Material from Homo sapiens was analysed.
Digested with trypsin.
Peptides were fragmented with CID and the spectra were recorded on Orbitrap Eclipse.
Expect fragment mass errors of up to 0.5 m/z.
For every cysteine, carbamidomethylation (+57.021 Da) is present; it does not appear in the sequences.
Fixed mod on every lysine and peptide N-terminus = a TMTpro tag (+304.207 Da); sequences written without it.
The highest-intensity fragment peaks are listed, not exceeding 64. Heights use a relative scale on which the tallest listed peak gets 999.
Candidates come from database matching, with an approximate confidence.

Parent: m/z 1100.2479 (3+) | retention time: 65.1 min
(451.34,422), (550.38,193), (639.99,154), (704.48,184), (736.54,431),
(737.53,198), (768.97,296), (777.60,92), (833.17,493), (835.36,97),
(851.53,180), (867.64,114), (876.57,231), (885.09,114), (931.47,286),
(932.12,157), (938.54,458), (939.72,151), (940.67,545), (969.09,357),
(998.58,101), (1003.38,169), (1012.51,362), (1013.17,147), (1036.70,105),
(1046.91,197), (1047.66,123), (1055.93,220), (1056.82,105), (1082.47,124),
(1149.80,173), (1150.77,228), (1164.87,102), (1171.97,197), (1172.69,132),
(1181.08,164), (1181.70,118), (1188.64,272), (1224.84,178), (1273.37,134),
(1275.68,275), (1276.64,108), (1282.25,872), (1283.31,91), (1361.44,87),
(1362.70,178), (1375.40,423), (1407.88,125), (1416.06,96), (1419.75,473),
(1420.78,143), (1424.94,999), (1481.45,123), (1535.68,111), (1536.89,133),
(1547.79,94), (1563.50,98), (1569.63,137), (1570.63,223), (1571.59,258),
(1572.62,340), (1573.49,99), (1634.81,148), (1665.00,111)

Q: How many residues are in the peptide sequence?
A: Its length is 21 residues.

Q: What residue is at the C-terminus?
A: K (lysine).

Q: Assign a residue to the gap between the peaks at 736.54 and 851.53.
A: The observed gap, 114.99, agrees with the residue mass of aspartate (D), 115.03.

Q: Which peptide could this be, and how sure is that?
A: KVAELEEEQSQGSSSYSDWVK
Confidence in the match: secure, 99%

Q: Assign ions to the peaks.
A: 1424.94 = b20++, 1282.25 = b18++, 940.67 = b11++, 833.17 = b9++, 1419.75 = y10, 938.54 = y5, 736.54 = y3, 1375.40 = b19++, 451.34 = y1, 1012.51 = b13++, 969.09 = b12++, 768.97 = b8++, 1275.68 = y8, 1188.64 = y7, 876.57 = b10++, 550.38 = y2, 704.48 = b7++, 851.53 = y4, 1362.70 = y9, 1224.84 = b17++, 1149.80 = b5, 1181.08 = b16++, 639.99 = b6++, 939.72 = y5 M+1, 1634.81 = y12, 1420.78 = y10 M+1, 1536.89 = b8, 1407.88 = b7, 867.64 = b10-H2O++, 1665.00 = b9, 1276.64 = y8 M+1, 1036.70 = b4, 1547.79 = y11

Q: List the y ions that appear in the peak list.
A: y1, y2, y3, y4, y5, y7, y8, y9, y10, y11 and y12.